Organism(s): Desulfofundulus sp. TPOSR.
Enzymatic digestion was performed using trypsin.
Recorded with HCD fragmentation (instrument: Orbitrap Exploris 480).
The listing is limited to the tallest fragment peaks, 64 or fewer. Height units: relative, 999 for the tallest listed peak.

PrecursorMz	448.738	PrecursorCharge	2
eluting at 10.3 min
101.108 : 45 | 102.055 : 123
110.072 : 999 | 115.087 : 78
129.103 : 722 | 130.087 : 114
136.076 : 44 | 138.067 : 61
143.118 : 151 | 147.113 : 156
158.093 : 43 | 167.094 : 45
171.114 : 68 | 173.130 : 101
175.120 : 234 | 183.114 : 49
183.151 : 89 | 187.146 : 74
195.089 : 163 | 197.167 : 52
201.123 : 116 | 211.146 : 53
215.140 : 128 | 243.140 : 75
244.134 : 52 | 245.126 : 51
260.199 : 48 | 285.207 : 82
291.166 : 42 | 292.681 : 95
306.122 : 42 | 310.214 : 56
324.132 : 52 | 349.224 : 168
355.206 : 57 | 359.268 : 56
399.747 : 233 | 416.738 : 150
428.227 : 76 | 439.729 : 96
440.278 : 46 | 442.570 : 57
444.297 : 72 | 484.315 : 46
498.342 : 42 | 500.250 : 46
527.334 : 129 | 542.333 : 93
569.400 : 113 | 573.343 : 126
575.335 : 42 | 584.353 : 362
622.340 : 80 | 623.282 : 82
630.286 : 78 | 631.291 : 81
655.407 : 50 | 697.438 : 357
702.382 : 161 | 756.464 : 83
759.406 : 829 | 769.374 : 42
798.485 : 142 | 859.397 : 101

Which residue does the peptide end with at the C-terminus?
Arginine [R].

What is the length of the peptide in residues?
Residues: 8.

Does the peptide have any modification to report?
No modification to report.

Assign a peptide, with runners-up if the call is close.
HGEEVAVR
Estimated confidence: 90%

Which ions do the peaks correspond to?
102.055,E immonium
110.072,H immonium
158.093,y1-NH3
167.094,a2
175.120,y1
195.089,b2
306.122,b3-H2O
324.132,b3
439.729,parent-H2O²⁺
444.297,y4
573.343,y5
623.282,b6
702.382,y6
759.406,y7